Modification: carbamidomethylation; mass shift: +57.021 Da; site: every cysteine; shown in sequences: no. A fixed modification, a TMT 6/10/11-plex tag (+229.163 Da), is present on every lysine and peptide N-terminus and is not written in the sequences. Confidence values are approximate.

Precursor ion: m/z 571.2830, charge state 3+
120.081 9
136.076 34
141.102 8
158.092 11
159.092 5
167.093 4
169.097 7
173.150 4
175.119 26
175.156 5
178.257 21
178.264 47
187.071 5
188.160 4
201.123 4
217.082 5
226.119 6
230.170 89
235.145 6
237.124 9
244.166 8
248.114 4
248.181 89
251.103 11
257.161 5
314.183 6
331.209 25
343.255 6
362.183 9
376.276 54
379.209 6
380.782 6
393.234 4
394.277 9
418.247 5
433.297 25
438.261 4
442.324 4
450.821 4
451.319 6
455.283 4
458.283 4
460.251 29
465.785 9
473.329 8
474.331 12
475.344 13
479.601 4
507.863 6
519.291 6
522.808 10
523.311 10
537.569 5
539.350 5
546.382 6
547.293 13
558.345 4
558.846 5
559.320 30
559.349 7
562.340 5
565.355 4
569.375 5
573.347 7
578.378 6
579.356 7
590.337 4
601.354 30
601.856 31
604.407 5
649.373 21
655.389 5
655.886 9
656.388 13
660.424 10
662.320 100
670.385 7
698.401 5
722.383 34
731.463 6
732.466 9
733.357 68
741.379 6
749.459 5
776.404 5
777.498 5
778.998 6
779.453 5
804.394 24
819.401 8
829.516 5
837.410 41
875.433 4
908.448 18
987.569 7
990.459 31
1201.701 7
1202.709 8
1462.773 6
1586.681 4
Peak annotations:
* 175.12 = y1
* 331.21 = y3
* 460.25 = y4
* 559.32 = y5
* 722.38 = y6
* 837.41 = y7
* 908.45 = y8
* 418.25 = b2
* 547.29 = b3
* 662.32 = b4
* 733.36 = b5
* 804.39 = b6
* 875.43 = b7
* 990.46 = b8
* 158.09 = y1-NH3
* 257.16 = y2-NH3
* 314.18 = y3-NH3
* 819.40 = y7-H2O
* 776.40 = a6
* 136.08 = imm(Y)
* 230.17 = tag ion
Candidates:
1) TSEDAAADYVEGVR | 0.99
Calculated mass: 1710.8263 Da | Explained intensity: 44% | Bond coverage: 11 of 13 | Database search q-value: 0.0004 | Source protein: Dihydroorotate dehydrogenase (quinone), mitochondrial (Dhodh, G3HAH3) | Position in protein: 186-199 | Protein's organism: Cricetulus griseus

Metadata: Organism of origin: Cricetulus griseus. Experimental condition: tmt channels: CHO-K1-IgG cells, CHL-YN-IgG cells, lung tissue (triplicates); fraction: 23. The proteins had been digested by trypsin. Mass spectrometer: Orbitrap Fusion Lumos. Fragmentation method: HCD.